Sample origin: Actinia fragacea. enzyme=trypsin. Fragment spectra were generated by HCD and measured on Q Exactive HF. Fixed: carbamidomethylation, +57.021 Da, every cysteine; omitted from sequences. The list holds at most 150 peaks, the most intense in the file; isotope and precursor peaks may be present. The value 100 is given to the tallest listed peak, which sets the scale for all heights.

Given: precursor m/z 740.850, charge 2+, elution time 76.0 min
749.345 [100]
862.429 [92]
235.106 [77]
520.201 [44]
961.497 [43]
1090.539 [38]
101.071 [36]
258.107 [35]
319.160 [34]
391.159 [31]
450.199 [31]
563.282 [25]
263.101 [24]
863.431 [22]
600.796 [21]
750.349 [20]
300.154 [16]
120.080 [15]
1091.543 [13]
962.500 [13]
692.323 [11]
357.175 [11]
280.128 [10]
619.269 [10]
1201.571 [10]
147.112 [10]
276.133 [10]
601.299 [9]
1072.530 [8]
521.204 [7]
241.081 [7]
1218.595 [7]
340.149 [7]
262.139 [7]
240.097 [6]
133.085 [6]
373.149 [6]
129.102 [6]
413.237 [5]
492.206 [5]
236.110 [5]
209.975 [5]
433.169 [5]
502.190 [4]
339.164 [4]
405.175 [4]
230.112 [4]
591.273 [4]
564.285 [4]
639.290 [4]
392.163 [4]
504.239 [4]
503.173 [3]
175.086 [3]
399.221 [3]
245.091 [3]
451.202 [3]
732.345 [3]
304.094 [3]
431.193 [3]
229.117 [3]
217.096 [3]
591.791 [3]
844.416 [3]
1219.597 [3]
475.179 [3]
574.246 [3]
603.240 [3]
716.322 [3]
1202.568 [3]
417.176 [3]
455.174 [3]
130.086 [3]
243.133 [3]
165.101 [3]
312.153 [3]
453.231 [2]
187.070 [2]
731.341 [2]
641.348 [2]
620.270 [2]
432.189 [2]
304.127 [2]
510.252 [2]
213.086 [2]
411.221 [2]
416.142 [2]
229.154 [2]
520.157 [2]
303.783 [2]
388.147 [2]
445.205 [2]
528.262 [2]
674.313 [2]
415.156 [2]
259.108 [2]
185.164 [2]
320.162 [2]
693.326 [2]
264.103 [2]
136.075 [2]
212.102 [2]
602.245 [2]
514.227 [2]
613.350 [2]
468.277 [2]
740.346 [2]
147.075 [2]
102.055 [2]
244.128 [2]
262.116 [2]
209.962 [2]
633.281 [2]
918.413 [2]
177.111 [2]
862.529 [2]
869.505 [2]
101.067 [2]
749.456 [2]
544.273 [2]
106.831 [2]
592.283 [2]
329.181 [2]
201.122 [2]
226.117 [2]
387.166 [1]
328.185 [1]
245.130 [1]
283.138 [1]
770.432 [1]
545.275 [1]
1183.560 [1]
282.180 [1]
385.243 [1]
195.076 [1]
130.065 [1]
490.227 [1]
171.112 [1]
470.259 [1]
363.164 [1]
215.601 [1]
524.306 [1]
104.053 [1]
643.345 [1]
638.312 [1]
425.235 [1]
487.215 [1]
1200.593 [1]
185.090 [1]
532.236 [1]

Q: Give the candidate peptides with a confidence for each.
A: DFQEVLGELMGDK, probability 0.99

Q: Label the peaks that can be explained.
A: 147.112 is y1+; 262.139 is y2+; 319.160 is y3+; 450.199 is y4+; 563.282 is y5+; 692.323 is y6+; 749.345 is y7+; 862.429 is y8+; 961.497 is y9+; 1090.539 is y10+; 1218.595 is y11+; 263.101 is b2+; 391.159 is b3+; 520.201 is b4+; 619.269 is b5+; 732.345 is b6+; 918.413 is b8+; 129.102 is y1-H2O+; 130.086 is y1-NH3+; 244.128 is y2-H2O+; 432.189 is y4-H2O+; 433.169 is y4-NH3+; 674.313 is y6-H2O+; 731.341 is y7-H2O+; 844.416 is y8-H2O+; 1072.530 is y10-H2O+; 1200.593 is y11-H2O+; 600.796 is y11-H2O++; 245.091 is b2-H2O+; 373.149 is b3-H2O+; 502.190 is b4-H2O+; 503.173 is b4-NH3+; 602.245 is b5-NH3+; 235.106 is a2+; 363.164 is a3+; 492.206 is a4+; 591.273 is a5+; 171.112 is internal-LG; 187.070 is internal-GE; 201.122 is internal-EV-CO; 229.117 is internal-EV; 230.112 is internal-QE-CO; 240.097 is internal-QE-H2O; 243.133 is internal-EL; 245.130 is internal-LM; 258.107 is internal-QE; 276.133 is internal-FQ; 300.154 is internal-LGE; 304.094 is internal-MGD; 339.164 is internal-QEV-H2O; 357.175 is internal-QEV; 387.166 is internal-FQE-H2O; 399.221 is internal-EVLG; 405.175 is internal-FQE; 413.237 is internal-LGEL; 417.176 is internal-LMGD; 431.193 is internal-GELM; 470.259 is internal-QEVL; 504.239 is internal-FQEV; 101.071 is imm. Q; 102.055 is imm. E; 104.053 is imm. M; 120.080 is imm. F; 236.110 is a2+ 13C; 259.108 is internal-QE 13C; 264.103 is b2+ 13C; 320.162 is y3+ 13C; 392.163 is b3+ 13C; 451.202 is y4+ 13C; 521.204 is b4+ 13C; 564.285 is y5+ 13C; 601.299 is y11-H2O++ 13C; 620.270 is b5+ 13C; 693.326 is y6+ 13C; 750.349 is y7+ 13C; 863.431 is y8+ 13C; 962.500 is y9+ 13C; 1091.543 is y10+ 13C; 1219.597 is y11+ 13C

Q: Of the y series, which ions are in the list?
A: y1, y2, y3, y4, y5, y6, y7, y8, y9, y10 and y11.